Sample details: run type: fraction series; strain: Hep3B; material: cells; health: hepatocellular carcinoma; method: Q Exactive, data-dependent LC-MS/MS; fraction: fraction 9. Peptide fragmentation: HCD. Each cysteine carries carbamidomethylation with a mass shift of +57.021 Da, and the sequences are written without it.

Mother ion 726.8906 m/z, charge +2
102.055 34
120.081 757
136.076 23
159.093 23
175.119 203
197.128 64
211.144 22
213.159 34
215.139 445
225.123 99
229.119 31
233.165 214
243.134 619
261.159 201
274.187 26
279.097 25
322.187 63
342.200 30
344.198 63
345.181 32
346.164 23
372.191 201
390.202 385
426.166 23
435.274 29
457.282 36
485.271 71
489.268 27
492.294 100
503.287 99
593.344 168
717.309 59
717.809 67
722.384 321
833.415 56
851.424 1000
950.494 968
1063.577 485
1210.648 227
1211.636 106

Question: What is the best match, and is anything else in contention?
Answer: ELFLVEETGLFR - 99%

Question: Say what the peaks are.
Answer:
y7: 851.42
y8: 950.49
immonium F: 120.08
b2: 243.13
y9: 1063.58
a2: 215.14
b3: 390.20
y6: 722.38
y10: 1210.65
int(LF-CO): 233.17
y1: 175.12
b3-H2O: 372.19
int(LF): 261.16
y5: 593.34
y4: 492.29
b2-H2O: 225.12
b4: 503.29
b4-H2O: 485.27
y2: 322.19
y7-H2O: 833.42
a1: 102.06
int(LV): 213.16
int(VE): 229.12
int(LVE): 342.20
y3: 435.27
int(FLVE): 489.27

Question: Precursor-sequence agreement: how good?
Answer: Calculated m/z: 726.8903; error: +0.4 ppm.

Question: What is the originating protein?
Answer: Rho guanine nucleotide exchange factor 16 (ARHGEF16, Q5VV41), residues 507 to 518.

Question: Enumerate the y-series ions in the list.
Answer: y1, y2, y3, y4, y5, y6, y7, y8, y9 and y10.

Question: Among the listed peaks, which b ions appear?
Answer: b2, b3 and b4.